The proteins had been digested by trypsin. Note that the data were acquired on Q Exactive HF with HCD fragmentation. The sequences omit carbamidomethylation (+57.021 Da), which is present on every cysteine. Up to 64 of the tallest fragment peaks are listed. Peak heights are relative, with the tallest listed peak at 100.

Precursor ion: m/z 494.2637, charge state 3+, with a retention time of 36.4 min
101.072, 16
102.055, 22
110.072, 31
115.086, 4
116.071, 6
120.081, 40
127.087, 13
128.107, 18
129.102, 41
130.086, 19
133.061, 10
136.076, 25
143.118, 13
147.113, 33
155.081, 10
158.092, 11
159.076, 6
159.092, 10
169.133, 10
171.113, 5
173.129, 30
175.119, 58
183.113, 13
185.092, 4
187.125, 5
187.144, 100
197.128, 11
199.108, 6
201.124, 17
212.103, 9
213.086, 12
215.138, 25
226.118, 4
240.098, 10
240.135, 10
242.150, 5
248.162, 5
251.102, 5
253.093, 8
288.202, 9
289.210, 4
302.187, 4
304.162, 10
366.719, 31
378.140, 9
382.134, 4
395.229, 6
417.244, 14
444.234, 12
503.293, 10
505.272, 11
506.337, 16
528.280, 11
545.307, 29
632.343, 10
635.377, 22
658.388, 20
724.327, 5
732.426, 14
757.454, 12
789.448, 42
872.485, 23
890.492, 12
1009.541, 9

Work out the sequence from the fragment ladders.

The neutral mass of the precursor (m/z 494.2637, 3+) is 1479.769 Da.

With water plus a proton (19.018) as the starting point, the y ladder from the C-terminus reads:
y1 175.119: +156.101 = R
y2 304.162: +129.043 = E
y3 417.244: +113.082 = L/I
y4 545.307: +128.063 = Q
y5 658.388: +113.081 = L/I
y6 757.454: +99.066 = V
y7 872.485: +115.031 = D
y8 1009.541: +137.056 = H
Step from the last y ion to MH+: 471.24 = a gap that this step does not resolve

b series from the N-terminal end, starting value H+ (1.007):
b2 215.138: +214.131 = a gap that may be L/I + T (this step gives no order)
b(n) 724.327: +509.189 = a gap that this step does not resolve

b 215.138 plus y 1009.541 differs from the neutral mass plus two protons by 257.10 = a gap that may be A + W, or E + Q (this step gives no order)

Sequence with mass gaps: [gap 214.131][gap 257.10]HDVLQLER. L = Leu or Ile.

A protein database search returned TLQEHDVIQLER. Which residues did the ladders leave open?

214.131: TL, 214.132 by calculation
257.10: QE, 257.101 by calculation
The peptide's calculated mass is 1479.768 Da.

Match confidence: secure, 99%
Fragment ions: 101.072 imm(Q) | 102.055 imm(E) | 110.072 imm(H) | 158.092 y1-NH3 | 175.119 y1 | 187.144 a2 | 197.128 b2-H2O | 215.138 b2 | 304.162 y2 | 382.134 EHD internal | 417.244 y3 | 505.272 y8++ | 528.280 y4-NH3 | 545.307 y4 | 658.388 y5 | 724.327 b6 | 757.454 y6 | 872.485 y7 | 1009.541 y8